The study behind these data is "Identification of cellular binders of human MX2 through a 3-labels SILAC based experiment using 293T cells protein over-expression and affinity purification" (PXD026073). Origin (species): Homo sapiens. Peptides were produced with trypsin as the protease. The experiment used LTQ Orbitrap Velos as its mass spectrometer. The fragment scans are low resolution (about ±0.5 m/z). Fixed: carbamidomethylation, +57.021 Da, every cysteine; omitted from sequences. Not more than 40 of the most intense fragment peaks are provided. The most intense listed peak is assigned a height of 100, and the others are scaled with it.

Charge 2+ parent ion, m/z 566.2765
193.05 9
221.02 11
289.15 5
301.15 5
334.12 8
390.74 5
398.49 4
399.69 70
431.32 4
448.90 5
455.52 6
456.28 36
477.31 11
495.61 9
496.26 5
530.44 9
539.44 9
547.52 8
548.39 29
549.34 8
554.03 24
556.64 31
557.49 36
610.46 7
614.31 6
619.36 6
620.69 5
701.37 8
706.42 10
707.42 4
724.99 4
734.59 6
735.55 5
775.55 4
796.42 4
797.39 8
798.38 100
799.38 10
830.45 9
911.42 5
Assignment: GYLPSHYER(+10)
Match probability: 0.99
Modifications: a heavy SILAC label on R9
Intensity explained: 58%
Bonds covered: 5 of 8
Protein match: Pre-mRNA-processing-splicing factor 8 (PRPF8, Q6P2Q9)
Observed mass: 1130.538 Da
Order not shown by the fragments: G1-Y2, Y7-R9
Identified fragments:
193.05 9 a2
221.02 11 b2
289.15 5 unassigned
301.15 5 unassigned
334.12 8 b3
390.74 5 y6-H2O²⁺
398.49 4 unassigned
399.69 70 y6²⁺
431.32 4 b4
448.90 5 unassigned
455.52 6 unassigned
456.28 36 y7²⁺
477.31 11 y3
495.61 9 unassigned
496.26 5 unassigned
530.44 9 unassigned
539.44 9 unassigned
547.52 8 unassigned
548.39 29 unassigned
549.34 8 unassigned
554.03 24 unassigned
556.64 31 unassigned
557.49 36 parent-H2O²⁺
610.46 7 unassigned
614.31 6 y4
619.36 6 unassigned
620.69 5 unassigned
701.37 8 y5
706.42 10 unassigned
707.42 4 unassigned
724.99 4 unassigned
734.59 6 unassigned
735.55 5 unassigned
775.55 4 unassigned
796.42 4 unassigned
797.39 8 unassigned
798.38 100 y6
799.38 10 y6+i
830.45 9 unassigned
911.42 5 y7